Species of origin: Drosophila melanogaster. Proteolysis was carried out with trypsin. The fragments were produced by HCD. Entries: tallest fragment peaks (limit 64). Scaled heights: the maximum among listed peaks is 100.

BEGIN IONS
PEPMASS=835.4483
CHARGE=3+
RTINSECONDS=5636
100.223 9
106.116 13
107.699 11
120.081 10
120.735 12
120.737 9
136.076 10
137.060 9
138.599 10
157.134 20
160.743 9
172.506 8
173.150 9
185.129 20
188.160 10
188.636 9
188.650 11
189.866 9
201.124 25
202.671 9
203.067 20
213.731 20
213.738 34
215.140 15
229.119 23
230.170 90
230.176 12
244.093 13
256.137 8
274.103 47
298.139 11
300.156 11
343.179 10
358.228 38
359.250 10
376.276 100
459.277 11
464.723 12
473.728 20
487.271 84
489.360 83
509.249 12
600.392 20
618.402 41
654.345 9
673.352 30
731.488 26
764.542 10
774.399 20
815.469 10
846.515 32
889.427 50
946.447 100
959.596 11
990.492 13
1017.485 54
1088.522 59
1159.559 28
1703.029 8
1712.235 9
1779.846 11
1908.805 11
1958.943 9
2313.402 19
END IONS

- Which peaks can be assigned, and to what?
  376.28,y1
489.36,y2
618.40,y3
731.49,y4
846.52,y5
959.60,y6
358.23,b1
487.27,b2
673.35,b3
774.40,b4
889.43,b5
946.45,b6
1017.49,b7
1088.52,b8
1159.56,b9
359.25,y1-NH3
600.39,y3-H2O
459.28,a2
157.13,AL-CO internal
185.13,AL internal
201.12,LS internal
203.07,SD internal
229.12,LD internal
244.09,DGA internal
274.10,TDG internal
300.16,DAL internal
230.17,cleaved tag

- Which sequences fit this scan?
  (tmt)-QEWTDGAAALSDALDLEIK(tmt), high